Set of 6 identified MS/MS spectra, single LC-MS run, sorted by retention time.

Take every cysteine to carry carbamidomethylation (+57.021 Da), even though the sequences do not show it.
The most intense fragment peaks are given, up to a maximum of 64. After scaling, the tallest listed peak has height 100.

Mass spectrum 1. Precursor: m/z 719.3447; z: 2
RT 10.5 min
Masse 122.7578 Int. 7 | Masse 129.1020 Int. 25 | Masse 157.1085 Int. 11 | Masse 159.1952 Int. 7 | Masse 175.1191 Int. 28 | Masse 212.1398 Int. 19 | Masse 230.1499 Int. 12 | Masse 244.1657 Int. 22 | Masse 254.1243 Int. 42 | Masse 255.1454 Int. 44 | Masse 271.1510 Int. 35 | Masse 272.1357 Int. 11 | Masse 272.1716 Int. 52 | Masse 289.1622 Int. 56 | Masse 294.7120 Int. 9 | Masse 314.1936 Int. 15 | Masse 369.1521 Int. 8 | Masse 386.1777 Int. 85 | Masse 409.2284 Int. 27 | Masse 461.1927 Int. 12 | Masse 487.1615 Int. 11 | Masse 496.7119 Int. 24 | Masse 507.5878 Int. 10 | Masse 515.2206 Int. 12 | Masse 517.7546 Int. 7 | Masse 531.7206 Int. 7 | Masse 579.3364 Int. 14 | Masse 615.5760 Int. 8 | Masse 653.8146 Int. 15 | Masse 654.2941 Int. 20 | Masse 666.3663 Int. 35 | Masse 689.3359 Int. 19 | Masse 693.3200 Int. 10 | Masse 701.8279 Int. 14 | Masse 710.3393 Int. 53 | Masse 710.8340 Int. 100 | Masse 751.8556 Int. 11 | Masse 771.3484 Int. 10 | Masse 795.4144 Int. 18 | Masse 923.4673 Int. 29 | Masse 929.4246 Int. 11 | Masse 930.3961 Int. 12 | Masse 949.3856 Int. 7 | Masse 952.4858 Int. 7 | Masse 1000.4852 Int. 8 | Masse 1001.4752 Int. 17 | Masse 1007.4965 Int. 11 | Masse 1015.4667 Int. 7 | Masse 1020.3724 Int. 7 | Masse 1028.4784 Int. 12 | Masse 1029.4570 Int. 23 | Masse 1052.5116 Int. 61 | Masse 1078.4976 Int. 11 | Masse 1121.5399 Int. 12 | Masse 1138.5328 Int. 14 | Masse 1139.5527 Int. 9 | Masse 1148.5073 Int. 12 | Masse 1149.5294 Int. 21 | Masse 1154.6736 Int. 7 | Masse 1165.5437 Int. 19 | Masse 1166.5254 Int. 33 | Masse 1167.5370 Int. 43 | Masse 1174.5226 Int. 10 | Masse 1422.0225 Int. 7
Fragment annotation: 175.1191 y1 +R, 272.1716 y2 +P, 409.2284 y3 +H, 579.3364 y5 +AV, 666.3663 y6 +S, 795.4144 y7 +E, 923.4673 y8 +Q, 1052.5116 y9 +E, 1167.5370 y10 +N[Deamidated], 271.1510 b2 +NR, 386.1777 b3 +N[Deamidated], 515.2206 b4 +E, 930.3961 b8, 1029.4570 b9 +V, 1166.5254 b10 +H, 157.1085 y1-H2O, 255.1454 y2-NH3, 517.7546 y9-H2O^2, 1149.5294 y10-H2O, 653.8146 y11-NH3^2, 254.1243 b2-NH3, 369.1521 b3-NH3, 1148.5073 b10-H2O, 710.3393 precursor-H2O^2, 710.8340 precursor-NH3^2, 272.1357 internal RN[Deamidated]
Likeliest peptide: NRN[Deamidated]EQESAVHPR
Confidence in the match: secure, 99%

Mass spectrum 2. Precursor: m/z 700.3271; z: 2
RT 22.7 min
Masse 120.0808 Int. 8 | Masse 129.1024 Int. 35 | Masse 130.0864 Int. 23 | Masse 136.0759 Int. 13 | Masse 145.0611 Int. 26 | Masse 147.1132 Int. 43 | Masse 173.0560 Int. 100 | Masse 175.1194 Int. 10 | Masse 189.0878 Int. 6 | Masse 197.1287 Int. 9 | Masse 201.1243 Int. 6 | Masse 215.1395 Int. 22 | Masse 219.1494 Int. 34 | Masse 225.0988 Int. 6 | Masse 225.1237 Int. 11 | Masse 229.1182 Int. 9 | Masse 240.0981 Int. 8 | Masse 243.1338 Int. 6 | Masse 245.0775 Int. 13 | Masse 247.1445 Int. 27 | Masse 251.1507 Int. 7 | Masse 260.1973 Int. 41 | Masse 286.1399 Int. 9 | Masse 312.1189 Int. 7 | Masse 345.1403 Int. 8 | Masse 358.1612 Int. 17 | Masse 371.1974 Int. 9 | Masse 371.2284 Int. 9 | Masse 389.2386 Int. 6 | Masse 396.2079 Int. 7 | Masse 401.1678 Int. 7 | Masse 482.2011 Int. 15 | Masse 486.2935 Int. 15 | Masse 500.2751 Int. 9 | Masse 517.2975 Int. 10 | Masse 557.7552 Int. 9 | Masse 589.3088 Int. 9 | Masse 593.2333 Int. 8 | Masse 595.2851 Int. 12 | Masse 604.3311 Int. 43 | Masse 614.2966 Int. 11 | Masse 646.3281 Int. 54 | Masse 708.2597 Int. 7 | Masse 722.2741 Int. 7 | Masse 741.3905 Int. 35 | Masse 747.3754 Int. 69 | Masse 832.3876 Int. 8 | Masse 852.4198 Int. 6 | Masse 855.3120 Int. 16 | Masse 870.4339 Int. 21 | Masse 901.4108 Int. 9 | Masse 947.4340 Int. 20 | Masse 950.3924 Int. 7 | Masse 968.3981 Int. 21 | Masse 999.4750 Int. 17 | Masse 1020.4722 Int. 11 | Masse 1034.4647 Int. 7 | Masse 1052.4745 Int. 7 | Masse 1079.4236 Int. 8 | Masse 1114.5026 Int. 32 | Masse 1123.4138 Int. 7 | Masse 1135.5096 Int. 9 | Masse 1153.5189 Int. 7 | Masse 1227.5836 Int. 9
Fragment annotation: 147.1132 y1 +K, 260.1973 y2 +L, 389.2386 y3 +E, 517.2975 y4 +Q, 604.3311 y5 +S, 741.3905 y6 +H, 371.1974 y6^2, 870.4339 y7 +E, 999.4750 y8 +E, 1114.5026 y9 +D, 557.7552 y9^2, 1227.5836 y10 +L, 614.2966 y10^2, 173.0560 b1 +[Carbamyl]-E, 286.1399 b2 +L, 401.1678 b3 +D, 129.1024 y1-H2O, 130.0864 y1-NH3, 371.2284 y3-H2O, 500.2751 y4-NH3, 852.4198 y7-H2O, 1123.4138 b9-NH3, 145.0611 a1, 201.1243 internal LD-CO, 215.1395 internal EL-CO, 225.0988 internal HS, 225.1237 internal EL-H2O, 229.1182 internal LD, 243.1338 internal EL, 245.0775 internal DE, 345.1403 internal SQE, 358.1612 internal LDE, 482.2011 internal EHSQ
Likeliest peptide: [Carbamyl]-ELDEEHSQELK
Confidence in the match: probable, 90%

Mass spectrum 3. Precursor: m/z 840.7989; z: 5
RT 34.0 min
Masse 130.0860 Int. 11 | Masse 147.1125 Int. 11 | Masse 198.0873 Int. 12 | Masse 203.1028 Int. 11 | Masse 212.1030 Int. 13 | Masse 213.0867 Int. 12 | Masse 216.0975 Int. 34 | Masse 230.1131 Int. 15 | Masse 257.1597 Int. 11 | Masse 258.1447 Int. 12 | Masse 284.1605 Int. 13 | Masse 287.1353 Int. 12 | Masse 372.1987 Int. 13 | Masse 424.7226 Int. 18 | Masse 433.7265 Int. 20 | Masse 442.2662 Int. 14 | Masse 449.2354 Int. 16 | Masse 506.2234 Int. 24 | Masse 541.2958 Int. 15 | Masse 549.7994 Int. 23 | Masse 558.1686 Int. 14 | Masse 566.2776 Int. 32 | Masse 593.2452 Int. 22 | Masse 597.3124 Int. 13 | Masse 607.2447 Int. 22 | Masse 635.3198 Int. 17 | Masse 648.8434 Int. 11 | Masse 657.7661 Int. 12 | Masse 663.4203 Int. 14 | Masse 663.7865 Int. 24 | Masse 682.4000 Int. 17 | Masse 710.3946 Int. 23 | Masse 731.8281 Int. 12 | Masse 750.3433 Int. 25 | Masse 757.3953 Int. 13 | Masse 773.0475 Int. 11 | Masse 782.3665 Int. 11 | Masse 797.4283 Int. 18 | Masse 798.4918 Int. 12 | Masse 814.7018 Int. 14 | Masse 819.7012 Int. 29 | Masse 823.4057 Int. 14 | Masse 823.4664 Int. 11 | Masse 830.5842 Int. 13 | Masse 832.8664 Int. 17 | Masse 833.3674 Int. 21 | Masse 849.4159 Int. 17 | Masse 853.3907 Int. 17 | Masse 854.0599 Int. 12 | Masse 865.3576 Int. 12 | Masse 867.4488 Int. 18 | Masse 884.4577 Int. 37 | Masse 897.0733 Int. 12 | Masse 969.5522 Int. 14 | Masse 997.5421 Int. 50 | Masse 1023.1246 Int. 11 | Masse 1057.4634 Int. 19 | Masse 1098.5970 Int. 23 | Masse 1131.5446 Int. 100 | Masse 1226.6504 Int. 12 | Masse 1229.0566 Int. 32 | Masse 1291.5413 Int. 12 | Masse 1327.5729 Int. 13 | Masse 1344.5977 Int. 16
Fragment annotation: 147.1125 y1 +K, 635.3198 y5, 750.3433 y6 +D, 849.4159 y7 +V, 1131.5446 y10 +PNA, 566.2776 y10^2, 1229.0566 y22^2, 819.7012 y22^3, 853.3907 y23^3 +T, 216.0975 b2 +NT, 372.1987 b3 +R, 597.3124 b5 +PQ, 710.3946 b6 +I, 797.4283 b7 +S, 884.4577 b8 +S, 997.5421 b9 +L, 1098.5970 b10 +T, 549.7994 b10^2, 1226.6504 b11 +Q, 130.0860 y1-NH3, 257.1597 y2-H2O, 258.1447 y2-NH3, 198.0873 b2-H2O, 433.7265 b8-H2O^2, 682.4000 a6, 969.5522 a9, 212.1030 internal PN, 230.1131 internal TQ, 287.1353 internal SQA
Likeliest peptide: NTRPQISSLTQSQAETPSGDMHQHEGHIPNAVDSCLQK picked at isotope +1
Confidence in the match: probable, 90%

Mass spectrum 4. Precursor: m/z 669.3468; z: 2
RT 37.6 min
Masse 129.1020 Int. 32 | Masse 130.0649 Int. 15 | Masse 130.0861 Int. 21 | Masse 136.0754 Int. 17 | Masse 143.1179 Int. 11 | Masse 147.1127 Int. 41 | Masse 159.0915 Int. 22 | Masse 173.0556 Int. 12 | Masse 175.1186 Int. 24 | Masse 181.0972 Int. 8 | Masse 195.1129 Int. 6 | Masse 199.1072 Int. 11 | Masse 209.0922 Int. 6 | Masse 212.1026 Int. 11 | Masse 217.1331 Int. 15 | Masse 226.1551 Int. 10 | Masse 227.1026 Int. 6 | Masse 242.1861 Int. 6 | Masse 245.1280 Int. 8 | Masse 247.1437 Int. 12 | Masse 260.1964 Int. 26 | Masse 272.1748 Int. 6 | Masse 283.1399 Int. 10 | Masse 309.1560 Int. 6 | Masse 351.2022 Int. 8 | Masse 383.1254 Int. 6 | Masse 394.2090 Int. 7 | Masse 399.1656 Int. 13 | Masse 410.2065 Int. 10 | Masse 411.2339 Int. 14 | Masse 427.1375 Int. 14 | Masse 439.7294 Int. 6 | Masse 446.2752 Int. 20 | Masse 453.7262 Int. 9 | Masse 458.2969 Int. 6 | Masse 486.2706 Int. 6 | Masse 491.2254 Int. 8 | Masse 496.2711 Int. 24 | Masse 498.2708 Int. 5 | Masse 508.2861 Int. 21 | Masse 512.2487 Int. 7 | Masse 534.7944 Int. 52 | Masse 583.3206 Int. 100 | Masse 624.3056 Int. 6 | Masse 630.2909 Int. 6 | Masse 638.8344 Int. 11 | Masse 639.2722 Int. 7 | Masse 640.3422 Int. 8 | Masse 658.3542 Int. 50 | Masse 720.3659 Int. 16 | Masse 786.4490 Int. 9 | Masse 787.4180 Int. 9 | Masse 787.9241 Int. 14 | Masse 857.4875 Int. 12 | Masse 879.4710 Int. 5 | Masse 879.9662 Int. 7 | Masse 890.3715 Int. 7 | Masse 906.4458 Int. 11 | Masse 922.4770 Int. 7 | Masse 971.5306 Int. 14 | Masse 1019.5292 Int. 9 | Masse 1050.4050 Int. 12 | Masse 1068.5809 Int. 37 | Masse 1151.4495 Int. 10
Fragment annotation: 147.1127 y1 +K, 260.1964 y2 +L, 446.2752 y3 +W, 658.3542 y5 +PD, 786.4490 y6 +K, 857.4875 y7 +A, 971.5306 y8 +N, 486.2706 y8^2, 1068.5809 y9 +P, 534.7944 y9^2, 583.3206 y10^2 +P, 173.0556 b1 +[Carbamyl]-E, 129.1020 y1-H2O, 130.0861 y1-NH3, 242.1861 y2-H2O, 640.3422 y5-H2O, 195.1129 internal PP, 212.1026 internal PN, 226.1551 internal KP, 283.1399 internal PNA, 309.1560 internal PPN, 399.1656 internal PDW, 411.2339 internal PNAK, 508.2861 internal PPNAK, 512.2487 internal PDWL, 159.0915 immonium W
Likeliest peptide: [Carbamyl]-EPPNAKPDWLK
Confidence in the match: secure, 99%

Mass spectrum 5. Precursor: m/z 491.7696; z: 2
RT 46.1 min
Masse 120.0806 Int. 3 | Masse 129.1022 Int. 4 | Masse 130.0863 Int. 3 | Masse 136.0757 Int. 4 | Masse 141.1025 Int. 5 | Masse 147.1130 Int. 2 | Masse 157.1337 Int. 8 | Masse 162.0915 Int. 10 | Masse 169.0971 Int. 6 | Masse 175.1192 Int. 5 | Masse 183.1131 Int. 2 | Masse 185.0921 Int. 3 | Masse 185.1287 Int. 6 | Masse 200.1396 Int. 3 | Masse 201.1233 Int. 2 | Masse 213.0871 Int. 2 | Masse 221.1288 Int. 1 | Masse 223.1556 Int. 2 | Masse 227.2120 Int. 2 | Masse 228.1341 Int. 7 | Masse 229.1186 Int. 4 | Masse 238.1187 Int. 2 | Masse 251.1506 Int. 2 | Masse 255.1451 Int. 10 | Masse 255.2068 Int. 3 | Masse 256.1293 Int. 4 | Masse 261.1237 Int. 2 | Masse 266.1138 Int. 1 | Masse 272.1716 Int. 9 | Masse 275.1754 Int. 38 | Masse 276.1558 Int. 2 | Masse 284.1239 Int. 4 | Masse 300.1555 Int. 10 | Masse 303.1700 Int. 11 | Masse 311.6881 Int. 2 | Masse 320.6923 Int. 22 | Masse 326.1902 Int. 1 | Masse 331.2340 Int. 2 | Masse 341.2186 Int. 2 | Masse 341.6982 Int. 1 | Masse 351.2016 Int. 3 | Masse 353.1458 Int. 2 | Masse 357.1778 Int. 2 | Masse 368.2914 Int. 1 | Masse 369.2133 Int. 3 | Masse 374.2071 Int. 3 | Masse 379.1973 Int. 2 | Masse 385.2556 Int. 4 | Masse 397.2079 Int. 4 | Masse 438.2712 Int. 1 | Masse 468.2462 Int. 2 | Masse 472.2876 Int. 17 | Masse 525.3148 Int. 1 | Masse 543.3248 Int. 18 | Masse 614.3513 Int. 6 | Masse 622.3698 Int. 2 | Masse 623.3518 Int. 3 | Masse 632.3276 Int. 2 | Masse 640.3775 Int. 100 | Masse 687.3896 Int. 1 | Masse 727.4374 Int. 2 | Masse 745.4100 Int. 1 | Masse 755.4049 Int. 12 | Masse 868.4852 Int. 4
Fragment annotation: 175.1192 y1 +R, 272.1716 y2 +P, 385.2556 y3 +L, 472.2876 y4 +S, 543.3248 y5 +A, 640.3775 y6 +P, 320.6923 y6^2, 755.4049 y7 +D, 868.4852 y8 +L, 228.1341 b2 +[Carbamyl]-AL, 255.1451 y2-NH3, 525.3148 y5-H2O, 622.3698 y6-H2O, 623.3518 y6-NH3, 311.6881 y6-H2O^2, 200.1396 a2, 141.1025 internal PA-CO, 169.0971 internal PA, 183.1131 internal SL-H2O, 185.0921 internal DP-CO, 201.1233 internal SL, 213.0871 internal DP, 229.1186 internal LD, 238.1187 internal PAS-H2O, 256.1293 internal PAS, 284.1239 internal DPA, 369.2133 internal PASL, 397.2079 internal LDPA
Likeliest peptide: [Carbamyl]-ALDPASLPR
Confidence in the match: secure, 99%

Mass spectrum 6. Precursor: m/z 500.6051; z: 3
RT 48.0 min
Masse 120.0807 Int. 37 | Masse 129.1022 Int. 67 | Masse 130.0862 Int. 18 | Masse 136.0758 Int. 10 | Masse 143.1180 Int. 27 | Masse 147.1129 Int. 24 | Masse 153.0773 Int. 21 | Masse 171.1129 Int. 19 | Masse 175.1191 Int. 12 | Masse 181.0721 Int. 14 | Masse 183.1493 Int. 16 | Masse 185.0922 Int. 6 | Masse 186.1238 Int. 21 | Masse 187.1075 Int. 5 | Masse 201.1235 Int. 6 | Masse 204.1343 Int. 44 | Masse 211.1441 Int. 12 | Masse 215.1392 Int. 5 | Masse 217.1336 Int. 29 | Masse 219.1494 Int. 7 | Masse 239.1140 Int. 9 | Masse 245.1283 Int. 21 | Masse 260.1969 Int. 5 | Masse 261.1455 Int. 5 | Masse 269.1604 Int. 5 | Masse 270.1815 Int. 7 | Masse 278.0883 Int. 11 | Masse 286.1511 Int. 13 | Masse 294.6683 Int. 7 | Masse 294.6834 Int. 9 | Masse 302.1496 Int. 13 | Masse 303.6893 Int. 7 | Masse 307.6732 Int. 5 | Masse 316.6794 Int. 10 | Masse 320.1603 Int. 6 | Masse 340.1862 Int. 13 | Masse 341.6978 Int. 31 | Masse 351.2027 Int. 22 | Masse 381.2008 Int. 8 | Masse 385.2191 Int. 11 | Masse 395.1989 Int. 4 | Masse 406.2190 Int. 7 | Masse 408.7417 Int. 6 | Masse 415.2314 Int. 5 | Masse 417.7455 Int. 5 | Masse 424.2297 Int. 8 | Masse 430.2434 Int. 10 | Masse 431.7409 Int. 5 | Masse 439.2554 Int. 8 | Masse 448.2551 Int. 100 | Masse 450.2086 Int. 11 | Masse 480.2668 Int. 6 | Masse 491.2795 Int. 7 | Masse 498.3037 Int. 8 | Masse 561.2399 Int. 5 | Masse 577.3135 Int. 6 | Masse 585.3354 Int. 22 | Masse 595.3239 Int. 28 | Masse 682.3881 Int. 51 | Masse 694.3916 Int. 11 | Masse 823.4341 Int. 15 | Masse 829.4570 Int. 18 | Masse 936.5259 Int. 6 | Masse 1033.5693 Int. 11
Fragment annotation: 147.1129 y1 +K, 204.1343 y2 +G, 351.2027 y3 +F, 448.2551 y4 +P, 595.3239 y5 +F, 694.3916 y6 +V, 823.4341 y7 +E, 936.5259 y8 +L, 1033.5693 y9 +P, 181.0721 b1 +[Carbamyl]-H, 129.1022 y1-H2O, 130.0862 y1-NH3, 186.1238 y2-H2O, 187.1075 y2-NH3, 430.2434 y4-H2O, 450.2086 b4-NH3, 395.1989 b7-NH3^2, 153.0773 a1, 302.1496 internal PFG, 340.1862 internal PLE, 439.2554 internal PLEV, 120.0807 immonium F
Likeliest peptide: [Carbamyl]-HTGKPLEVFPFGK
Confidence in the match: secure, 99%

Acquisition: Sample source (organism): Homo sapiens. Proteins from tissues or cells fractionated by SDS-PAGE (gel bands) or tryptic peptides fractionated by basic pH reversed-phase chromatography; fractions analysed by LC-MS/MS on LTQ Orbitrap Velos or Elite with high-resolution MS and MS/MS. Sample conditions: clinical group: histologically normal; time: adult; material: monocytes; extract: basic reversed-phase peptide fractionation; method: basic reversed-phase fractionation, LTQ Orbitrap Elite; fraction: 04. The sample was digested using trypsin. Dissociation method: HCD.